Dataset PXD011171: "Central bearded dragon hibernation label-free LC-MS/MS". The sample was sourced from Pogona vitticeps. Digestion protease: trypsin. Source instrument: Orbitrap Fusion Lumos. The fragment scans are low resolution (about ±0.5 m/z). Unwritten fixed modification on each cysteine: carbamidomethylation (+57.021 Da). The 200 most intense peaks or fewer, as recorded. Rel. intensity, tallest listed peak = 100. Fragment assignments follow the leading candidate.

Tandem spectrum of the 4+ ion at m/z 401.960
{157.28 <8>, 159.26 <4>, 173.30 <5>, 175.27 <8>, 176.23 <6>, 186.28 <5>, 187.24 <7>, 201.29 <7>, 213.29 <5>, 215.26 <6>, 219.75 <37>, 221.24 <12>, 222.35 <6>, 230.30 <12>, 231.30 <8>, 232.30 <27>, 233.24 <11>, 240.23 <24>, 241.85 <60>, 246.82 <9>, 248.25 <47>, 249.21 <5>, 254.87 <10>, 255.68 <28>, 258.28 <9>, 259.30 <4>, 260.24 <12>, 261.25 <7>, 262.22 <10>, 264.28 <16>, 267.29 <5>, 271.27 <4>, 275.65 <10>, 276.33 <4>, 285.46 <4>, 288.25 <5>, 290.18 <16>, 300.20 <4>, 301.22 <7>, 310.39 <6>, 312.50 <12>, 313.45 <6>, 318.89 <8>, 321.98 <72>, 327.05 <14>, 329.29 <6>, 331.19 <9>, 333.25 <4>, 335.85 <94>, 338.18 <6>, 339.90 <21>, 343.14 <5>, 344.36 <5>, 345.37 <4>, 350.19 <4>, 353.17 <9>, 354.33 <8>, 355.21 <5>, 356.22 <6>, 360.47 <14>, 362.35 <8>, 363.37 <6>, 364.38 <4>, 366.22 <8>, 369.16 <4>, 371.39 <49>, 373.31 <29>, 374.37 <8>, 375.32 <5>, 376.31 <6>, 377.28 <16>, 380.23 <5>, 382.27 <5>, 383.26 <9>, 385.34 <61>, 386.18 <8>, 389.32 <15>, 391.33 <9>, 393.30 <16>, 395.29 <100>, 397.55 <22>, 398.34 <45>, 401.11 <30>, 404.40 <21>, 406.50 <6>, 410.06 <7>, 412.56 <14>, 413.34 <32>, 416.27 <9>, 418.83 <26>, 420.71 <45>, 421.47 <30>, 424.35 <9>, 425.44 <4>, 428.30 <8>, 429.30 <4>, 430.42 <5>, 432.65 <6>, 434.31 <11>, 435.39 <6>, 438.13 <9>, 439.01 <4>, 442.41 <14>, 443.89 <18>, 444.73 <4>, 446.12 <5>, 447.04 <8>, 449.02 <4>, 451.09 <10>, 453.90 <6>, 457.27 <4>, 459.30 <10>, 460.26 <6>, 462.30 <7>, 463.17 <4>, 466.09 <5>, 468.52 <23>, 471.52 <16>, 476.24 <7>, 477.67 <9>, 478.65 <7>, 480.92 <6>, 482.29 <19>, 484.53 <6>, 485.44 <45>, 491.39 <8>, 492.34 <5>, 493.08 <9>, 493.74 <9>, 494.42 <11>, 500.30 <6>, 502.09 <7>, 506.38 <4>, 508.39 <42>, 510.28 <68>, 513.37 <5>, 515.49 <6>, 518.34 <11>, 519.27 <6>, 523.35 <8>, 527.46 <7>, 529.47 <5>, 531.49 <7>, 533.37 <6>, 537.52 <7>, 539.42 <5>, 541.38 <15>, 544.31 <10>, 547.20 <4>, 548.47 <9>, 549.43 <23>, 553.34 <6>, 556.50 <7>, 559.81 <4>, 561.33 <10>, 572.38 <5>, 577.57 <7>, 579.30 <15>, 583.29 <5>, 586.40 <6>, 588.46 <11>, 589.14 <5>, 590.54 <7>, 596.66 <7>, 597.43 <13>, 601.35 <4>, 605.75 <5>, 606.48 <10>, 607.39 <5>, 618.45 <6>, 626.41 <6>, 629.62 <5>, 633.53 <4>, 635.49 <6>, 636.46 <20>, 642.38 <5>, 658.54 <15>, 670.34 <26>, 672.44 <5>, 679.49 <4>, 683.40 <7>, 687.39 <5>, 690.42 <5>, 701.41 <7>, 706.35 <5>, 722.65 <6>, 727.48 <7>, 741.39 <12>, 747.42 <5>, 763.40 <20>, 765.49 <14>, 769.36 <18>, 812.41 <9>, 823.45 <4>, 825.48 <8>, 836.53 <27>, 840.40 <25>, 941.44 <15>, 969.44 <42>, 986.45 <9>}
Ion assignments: 240.23 is b2-H2O, 248.25 is y2, 255.68 is b4 2+, 258.28 is b2, 335.85 is b5 2+, 373.31 is b3, 374.37 is b3 13C, 377.28 is y3-H2O, 383.26 is y6 2+, 385.34 is b6 2+, 395.29 is y3, 418.83 is y7 2+, 420.71 is b7 2+, 468.52 is y8 2+, 485.44 is b8 2+, 491.39 is y4-NH3, 508.39 is y4, 510.28 is b4, 548.47 is y9 2+, 549.43 is b9 2+, 636.46 is y5, 670.34 is b5, 765.49 is y6, 769.36 is b6, 836.53 is y7, 840.40 is b7, 969.44 is b8
Candidate: TRDHCVAEKLFTK - very high
Modified residues: only the fixed ones | From protein: Cytochrome b-c1 complex subunit 6 (UQCRH, A0ABM5G7Q4) | Precursor neutral mass: 1603.811 Da